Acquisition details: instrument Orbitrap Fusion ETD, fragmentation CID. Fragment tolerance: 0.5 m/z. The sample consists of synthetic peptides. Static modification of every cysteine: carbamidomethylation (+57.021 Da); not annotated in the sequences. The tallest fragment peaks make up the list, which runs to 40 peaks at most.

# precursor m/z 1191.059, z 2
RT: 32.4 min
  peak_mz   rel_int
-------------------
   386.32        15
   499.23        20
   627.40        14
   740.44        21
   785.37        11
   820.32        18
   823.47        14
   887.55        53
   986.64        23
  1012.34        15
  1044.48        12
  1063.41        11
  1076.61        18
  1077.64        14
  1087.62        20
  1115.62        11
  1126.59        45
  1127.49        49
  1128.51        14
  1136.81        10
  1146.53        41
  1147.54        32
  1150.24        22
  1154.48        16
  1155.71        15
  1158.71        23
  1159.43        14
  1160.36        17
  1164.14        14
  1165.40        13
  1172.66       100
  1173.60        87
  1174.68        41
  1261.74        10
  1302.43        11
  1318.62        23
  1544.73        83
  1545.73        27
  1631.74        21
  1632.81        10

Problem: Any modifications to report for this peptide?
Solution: Yes. The peptide carries the following: oxidation on M15.

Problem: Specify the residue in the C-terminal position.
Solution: R = arginine.

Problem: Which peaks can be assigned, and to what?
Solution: 386.32 y3, 499.23 y4, 627.40 y5, 740.44 y6, 887.55 y7, 986.64 y8, 1087.62 y9, 1174.68 y10, 1261.74 y11, 1318.62 y12, 1544.73 y14, 1631.74 y15, 1012.34 y18^2+, 1076.61 y19^2+, 1063.41 b9, 820.32 b7-NH3, 1545.73 y14 M+1, 1632.81 y15 M+1

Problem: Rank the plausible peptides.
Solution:
1. TQEYNNSPEGSSTVM(ox)LQLNPR 0.99

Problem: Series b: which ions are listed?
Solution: b9.

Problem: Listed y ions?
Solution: y3, y4, y5, y6, y7, y8, y9, y10, y11, y12, y14, y15, y18 and y19.

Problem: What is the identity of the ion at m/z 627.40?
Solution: The ion y5 gives the peak at m/z 627.40; it corresponds to the last 5 residues (QLNPR), charge 1+.